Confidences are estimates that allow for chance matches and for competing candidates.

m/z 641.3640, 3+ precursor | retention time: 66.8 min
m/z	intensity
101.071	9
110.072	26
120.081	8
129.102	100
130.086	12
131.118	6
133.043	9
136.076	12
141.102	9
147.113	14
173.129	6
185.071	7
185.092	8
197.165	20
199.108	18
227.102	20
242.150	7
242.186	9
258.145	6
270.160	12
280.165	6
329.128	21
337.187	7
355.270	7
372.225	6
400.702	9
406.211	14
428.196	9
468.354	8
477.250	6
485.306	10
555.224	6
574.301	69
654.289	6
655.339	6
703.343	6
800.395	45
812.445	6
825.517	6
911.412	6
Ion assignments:
mz,ion
129.10,y1-H2O+
130.09,y1-NH3+
133.04,C(cam) immonium
147.11,y1+
242.19,b2+
329.13,PAC[Carbamidomethyl] internal
355.27,b3+
400.70,y7++
406.21,y3+
428.20,PAC[Carbamidomethyl]V internal
468.35,b4+
477.25,y4+
555.22,PEPAC[Carbamidomethyl] internal
574.30,y5+
654.29,PEPAC[Carbamidomethyl]V internal
703.34,y6+
800.40,y7+
825.52,b7+
Sequences that fit:
  KIIIKNDPSLPEPAC[Carbamidomethyl]VK	0.99
Mods: carbamidomethylation on C15
Molecular formula: C86H148N22O25S
Monoisotopic mass: 1921.0707 Da
Bond coverage: 10 of 16
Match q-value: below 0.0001
Source protein: Asparagine--tRNA ligase, cytoplasmic (Nars1, Q8BP47)
Species: Mus musculus
Order taken from the database: K1-I2, K5-D7, P8-L10, C15-V16

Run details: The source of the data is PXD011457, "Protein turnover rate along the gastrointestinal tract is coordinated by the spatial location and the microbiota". Biological source: Mus musculus. Digestion enzyme: trypsin. These are HCD spectra.